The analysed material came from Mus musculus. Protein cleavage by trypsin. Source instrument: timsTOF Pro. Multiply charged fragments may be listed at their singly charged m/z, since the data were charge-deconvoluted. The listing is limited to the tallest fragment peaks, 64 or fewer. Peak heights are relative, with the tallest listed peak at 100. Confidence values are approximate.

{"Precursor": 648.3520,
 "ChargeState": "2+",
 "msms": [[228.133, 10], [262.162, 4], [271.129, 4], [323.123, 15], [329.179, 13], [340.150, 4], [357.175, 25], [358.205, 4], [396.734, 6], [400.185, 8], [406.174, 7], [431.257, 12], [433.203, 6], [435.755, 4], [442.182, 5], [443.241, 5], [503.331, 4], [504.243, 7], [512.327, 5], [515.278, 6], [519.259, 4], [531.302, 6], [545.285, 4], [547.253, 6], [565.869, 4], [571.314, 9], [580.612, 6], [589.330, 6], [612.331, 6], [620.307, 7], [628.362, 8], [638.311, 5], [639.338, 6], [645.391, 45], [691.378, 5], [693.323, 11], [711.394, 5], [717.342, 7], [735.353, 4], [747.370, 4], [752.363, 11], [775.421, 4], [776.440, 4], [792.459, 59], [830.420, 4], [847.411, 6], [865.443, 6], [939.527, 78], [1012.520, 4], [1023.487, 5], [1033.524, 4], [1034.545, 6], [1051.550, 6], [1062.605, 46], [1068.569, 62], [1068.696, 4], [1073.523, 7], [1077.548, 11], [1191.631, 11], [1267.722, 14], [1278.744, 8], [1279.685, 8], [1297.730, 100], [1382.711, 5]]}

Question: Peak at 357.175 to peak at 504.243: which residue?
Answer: The separation is 147.068, consistent with phenylalanine (F) at residue mass 147.068.

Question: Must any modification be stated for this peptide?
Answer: No, none.

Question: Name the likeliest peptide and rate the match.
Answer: {"NLEFFLTNLGK": "99%"}

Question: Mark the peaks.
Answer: 228.133: b2, 329.179: a3, 340.150: b3-NH3, 357.175: b3, 396.734: y7²⁺, 431.257: y4, 504.243: b4, 515.278: y5-NH3, 628.362: y6-NH3, 645.391: y6, 747.370: b6-NH3, 792.459: y7, 865.443: b7, 939.527: y8, 1051.550: y9-NH3, 1068.569: y9